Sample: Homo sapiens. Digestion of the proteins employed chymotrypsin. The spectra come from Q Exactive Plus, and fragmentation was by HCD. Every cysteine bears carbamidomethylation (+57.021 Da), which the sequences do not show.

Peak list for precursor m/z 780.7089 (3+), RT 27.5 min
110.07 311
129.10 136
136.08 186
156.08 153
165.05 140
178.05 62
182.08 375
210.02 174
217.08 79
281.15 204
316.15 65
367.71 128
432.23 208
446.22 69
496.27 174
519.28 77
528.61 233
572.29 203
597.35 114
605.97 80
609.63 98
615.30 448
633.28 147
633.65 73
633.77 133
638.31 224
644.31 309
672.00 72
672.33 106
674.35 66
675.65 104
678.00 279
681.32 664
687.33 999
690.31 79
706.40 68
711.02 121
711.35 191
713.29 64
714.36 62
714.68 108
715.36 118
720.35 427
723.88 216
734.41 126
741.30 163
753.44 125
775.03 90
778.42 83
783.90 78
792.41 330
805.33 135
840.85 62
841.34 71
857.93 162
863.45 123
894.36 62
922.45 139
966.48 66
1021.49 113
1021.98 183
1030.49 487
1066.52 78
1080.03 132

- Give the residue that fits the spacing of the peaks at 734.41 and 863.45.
  Delta = 129.04; match: glutamate (E) (residue mass 129.04).

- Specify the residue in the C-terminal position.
  Tyrosine, Y.

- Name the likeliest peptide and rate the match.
  RVQVNHEKNQNVHMESEVY
How sure: 99%

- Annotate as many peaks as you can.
  110.07 [imm(H)]; 136.08 [imm(Y)]; 182.08 [y1]; 281.15 [y2]; 316.15 [SEV internal]; 367.71 [b6++]; 432.23 [b7++]; 496.27 [b8++]; 597.35 [b5]; 674.35 [b11++]; 723.88 [b12++]; 734.41 [b6]; 775.03 [parent-NH3+++]; 783.90 [b13-NH3++]; 792.41 [b13++]; 857.93 [b14++]; 863.45 [b7]; 894.36 [y7]; 922.45 [b15++]; 1021.49 [b17-H2O++]; 1021.98 [b17-NH3++]; 1030.49 [b17++]; 1080.03 [b18++]